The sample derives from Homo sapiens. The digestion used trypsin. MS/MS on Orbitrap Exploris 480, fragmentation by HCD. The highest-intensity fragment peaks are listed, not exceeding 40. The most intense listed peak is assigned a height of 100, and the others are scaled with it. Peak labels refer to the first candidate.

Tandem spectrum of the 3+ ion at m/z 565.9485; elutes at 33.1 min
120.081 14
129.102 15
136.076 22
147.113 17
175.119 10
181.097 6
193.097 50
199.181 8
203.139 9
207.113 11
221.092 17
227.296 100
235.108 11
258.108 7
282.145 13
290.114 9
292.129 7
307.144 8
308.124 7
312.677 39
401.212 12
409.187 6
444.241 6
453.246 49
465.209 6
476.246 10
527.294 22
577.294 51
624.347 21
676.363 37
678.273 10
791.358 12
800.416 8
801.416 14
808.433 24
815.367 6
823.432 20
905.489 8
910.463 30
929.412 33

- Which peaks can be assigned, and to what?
  175.119 -> y1; 527.294 -> y5; 624.347 -> y6; 312.677 -> y6 2+; 808.433 -> y8; 905.489 -> y9; 453.246 -> y9 2+; 292.129 -> b2; 678.273 -> b5; 791.358 -> b6; 207.113 -> y4-NH3 2+; 444.241 -> y9-H2O 2+; 282.145 -> int(PPS); 136.076 -> imm Y

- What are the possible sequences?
  YQEQELPPSPPSAPR (0.99)

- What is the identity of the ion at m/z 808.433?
  Identity of m/z 808.433: y8 - the last 8 residues (PSPPSAPR), charge 1+.

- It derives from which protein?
  Ras-related protein R-Ras (RRAS, P10301), residues 193 to 207.

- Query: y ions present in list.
  y1, y5, y6, y8 and y9.

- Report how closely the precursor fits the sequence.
  The mass error is -1.6 ppm, as the calculated m/z is 565.9494.